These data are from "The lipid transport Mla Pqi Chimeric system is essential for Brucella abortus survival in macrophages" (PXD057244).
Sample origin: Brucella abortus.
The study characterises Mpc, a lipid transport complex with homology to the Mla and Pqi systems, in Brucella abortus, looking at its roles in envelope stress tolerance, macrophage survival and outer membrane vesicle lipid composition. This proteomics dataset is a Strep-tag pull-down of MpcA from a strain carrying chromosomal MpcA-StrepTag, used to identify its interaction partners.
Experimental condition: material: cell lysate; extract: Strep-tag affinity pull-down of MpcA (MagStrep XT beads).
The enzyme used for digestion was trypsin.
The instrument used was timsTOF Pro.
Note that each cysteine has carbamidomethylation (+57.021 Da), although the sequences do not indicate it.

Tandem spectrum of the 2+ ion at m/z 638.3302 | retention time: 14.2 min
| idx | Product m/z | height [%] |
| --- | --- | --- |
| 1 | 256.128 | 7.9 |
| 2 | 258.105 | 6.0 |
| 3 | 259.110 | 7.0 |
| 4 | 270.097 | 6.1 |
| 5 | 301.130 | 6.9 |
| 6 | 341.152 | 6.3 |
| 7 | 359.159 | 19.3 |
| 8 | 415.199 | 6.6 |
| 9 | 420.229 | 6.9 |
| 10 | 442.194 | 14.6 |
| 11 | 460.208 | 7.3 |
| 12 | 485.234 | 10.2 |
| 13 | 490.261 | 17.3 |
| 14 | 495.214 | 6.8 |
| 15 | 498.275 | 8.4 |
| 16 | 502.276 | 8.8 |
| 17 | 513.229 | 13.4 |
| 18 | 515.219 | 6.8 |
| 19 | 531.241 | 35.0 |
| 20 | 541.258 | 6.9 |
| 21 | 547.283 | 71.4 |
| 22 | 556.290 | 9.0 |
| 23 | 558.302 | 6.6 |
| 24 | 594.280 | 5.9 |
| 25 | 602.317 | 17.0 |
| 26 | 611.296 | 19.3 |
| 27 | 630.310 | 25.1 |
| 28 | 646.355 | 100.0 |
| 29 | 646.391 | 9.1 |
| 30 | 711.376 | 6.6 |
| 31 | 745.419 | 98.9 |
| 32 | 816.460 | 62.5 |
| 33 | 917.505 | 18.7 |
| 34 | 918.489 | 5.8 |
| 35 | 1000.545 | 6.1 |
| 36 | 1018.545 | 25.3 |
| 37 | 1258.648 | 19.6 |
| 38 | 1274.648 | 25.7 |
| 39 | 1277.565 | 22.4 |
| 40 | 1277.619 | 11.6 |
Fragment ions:
646.355: y8
745.419: y9
547.283: y7
816.460: y10
531.241: b6
1018.545: y12
630.310: b7
359.159: b4
917.505: y11
490.261: y6
602.317: a7
442.194: b5-H2O
513.229: b6-H2O
460.208: b5
711.376: b8-H2O
341.152: b4-H2O
1000.545: y12-H2O
258.105: b3
ID: AGETTAVVGASGAGK (0.99)
Mods: none | Formula: C52H90N16O21 | Precursor error: -0.6 ppm | Intensity explained: 71% | Cleavages seen: 7 of 14 | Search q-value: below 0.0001 | Source protein: ABC transporter, ATP-binding/permease protein (BruAb2_0990, Q576R5)